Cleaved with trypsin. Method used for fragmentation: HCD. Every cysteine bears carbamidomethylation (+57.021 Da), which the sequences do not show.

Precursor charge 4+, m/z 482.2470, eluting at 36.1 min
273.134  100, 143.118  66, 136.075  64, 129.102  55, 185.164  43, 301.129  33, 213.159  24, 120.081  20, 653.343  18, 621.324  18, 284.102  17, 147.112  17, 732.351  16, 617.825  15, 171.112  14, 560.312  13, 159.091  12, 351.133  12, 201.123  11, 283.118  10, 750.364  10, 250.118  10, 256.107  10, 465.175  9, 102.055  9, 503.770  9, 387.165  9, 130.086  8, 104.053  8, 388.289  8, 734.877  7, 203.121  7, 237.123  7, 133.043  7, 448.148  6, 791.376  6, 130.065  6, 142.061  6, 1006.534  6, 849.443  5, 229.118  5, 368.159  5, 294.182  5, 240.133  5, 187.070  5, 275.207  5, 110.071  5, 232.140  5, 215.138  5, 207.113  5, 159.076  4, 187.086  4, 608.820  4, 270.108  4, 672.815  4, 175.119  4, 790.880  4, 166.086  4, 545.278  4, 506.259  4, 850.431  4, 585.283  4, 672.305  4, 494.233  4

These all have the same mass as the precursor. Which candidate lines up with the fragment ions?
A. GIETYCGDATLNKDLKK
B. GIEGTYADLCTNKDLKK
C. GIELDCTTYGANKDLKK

The answer is B. Matched ions (b and y): 4 for A, 10 for B and 4 for C.

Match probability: 99%
Explained peaks:
143.118	a2
136.075	imm. Y
129.102	y1-H2O
653.343	y11++
147.112	y1
617.825	y10++
171.112	b2
560.312	y9++
102.055	imm. E
503.770	y8++
130.086	y1-NH3
388.289	y3
734.877	y12++
133.043	imm. C(cam)
1006.534	y8
275.207	y2
608.820	y10-H2O++